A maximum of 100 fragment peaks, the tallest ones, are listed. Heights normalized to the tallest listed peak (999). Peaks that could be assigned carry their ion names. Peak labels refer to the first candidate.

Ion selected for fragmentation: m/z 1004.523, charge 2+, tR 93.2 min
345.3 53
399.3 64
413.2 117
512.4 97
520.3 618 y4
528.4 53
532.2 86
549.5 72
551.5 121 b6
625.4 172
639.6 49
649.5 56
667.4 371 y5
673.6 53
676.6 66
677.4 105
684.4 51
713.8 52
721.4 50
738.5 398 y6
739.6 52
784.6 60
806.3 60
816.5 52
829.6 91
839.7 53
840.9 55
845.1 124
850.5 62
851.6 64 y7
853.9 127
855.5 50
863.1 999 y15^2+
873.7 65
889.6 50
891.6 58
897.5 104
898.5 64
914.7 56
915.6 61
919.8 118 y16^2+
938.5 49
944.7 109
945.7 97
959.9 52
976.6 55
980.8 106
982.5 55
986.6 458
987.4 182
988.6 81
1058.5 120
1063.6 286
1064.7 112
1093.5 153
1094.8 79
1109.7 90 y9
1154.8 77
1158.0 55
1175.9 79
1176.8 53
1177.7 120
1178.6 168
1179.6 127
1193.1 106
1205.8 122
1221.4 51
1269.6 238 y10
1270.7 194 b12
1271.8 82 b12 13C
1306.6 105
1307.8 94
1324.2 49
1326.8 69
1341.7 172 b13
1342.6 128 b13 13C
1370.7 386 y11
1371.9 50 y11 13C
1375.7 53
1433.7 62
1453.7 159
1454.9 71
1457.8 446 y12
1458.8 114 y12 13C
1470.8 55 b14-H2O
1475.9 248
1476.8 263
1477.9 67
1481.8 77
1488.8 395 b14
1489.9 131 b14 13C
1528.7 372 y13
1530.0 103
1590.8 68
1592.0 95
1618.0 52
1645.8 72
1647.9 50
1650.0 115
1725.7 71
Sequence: LGLPVASTC[+57.0215]EELAFPYLK (confidence 0.99)
Modified residues: carbamidomethylation on C9
Formula: C93H146N20O27S
Calculated mass: 2007.0387 Da
Bonds covered: 11 of 17
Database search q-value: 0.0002
From protein: Uncharacterized protein (MXAN_4674, Q1D3D3)
Organism: Myxococcus xanthus
Precursor neutral mass: 2007.031 Da

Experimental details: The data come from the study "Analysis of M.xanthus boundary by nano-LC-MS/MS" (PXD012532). Organism(s): Myxococcus xanthus DK 1622. Digest: trypsin. Instrument used: LTQ Orbitrap Velos. Fragmentation used: CID. Fragment tolerance: 0.5 m/z.